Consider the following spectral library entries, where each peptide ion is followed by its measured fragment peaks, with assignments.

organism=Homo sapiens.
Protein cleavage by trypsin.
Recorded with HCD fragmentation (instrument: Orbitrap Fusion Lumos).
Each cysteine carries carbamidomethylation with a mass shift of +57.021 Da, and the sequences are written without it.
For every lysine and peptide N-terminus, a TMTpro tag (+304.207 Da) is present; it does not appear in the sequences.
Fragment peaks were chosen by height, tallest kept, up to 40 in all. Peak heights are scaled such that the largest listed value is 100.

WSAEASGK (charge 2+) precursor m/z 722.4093
178.405(47%)
178.411(52%)
230.170(31%)
232.176(7%)
233.180(12%)
305.214(29%) intact tag
323.225(6%)
390.304(10%)
418.298(6%)
451.320(18%) y_1
463.299(22%) a_1
491.294(48%) b_1
508.342(28%) y_2
578.326(21%) b_2
595.374(37%) y_3
649.363(14%) b_3
666.411(34%) y_4
690.367(10%)
690.920(7%)
713.404(11%) p-18^2
750.411(7%) a_4
778.406(43%) b_4
795.453(17%) y_5
849.443(30%) b_5
866.491(22%) y_6
936.476(20%) b_6
953.523(54%) y_7
993.497(11%) b_7
1011.507(7%)
1139.602(22%)
1211.637(10%)
1214.646(21%)
1265.656(10%)
1271.674(8%)
1281.682(21%)
1282.676(79%)
1283.673(100%)
1286.683(60%)
1287.686(68%)
1288.691(97%)
Estimated confidence: firm

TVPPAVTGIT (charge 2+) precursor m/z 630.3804
143.118(7%)
159.076(2%) int. TG
178.406(7%)
178.413(2%)
183.113(4%)
215.139(2%) y_2-18
233.149(4%) y_2
240.134(5%)
244.165(2%)
266.150(11%) int. PPA
272.160(7%) y_3-18
301.695(34%)
337.223(4%)
350.222(29%)
351.203(2%)
365.218(7%) int. VPPA
373.208(2%) y_4-18
385.740(26%)
406.262(14%) b_1
435.275(6%)
448.255(18%)
461.305(2%)
466.266(3%) int. PPAVT
476.793(8%)
477.336(5%) a_2
485.798(3%)
487.321(7%) b_2-18
504.328(2%)
505.275(2%)
505.308(3%)
505.331(100%) b_2
514.309(2%)
523.287(5%) int. PPAVTG
602.384(4%) b_3
742.479(4%) a_5
770.473(82%) b_5
869.541(12%) b_6
970.588(3%) b_7
1009.599(3%) b_8-18
1027.610(12%) b_8
Estimated confidence: firm

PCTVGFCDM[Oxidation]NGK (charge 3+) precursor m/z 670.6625
110.071(36%)
120.081(39%) F immonium
178.407(79%)
230.170(19%)
263.106(11%)
276.065(11%)
305.214(26%) intact tag
323.225(11%)
336.671(14%)
376.252(11%)
410.189(26%)
418.299(16%)
451.320(66%) y_1
504.311(31%)
508.342(48%) y_2
517.807(16%)
531.805(28%)
562.299(15%) b_2
564.404(14%)
605.359(11%) y_3-17
619.411(11%)
622.385(36%) y_3
626.348(11%)
638.418(11%)
638.871(21%)
638.920(100%)
645.335(14%) b_3-18
663.346(44%) b_3
665.452(12%)
672.335(17%)
747.374(12%)
748.376(15%)
762.414(37%) b_4
812.460(15%)
819.435(64%) b_5
925.544(34%)
938.509(12%) a_6
966.504(25%) b_6
1180.689(11%)
1185.704(10%)
Estimated confidence: firm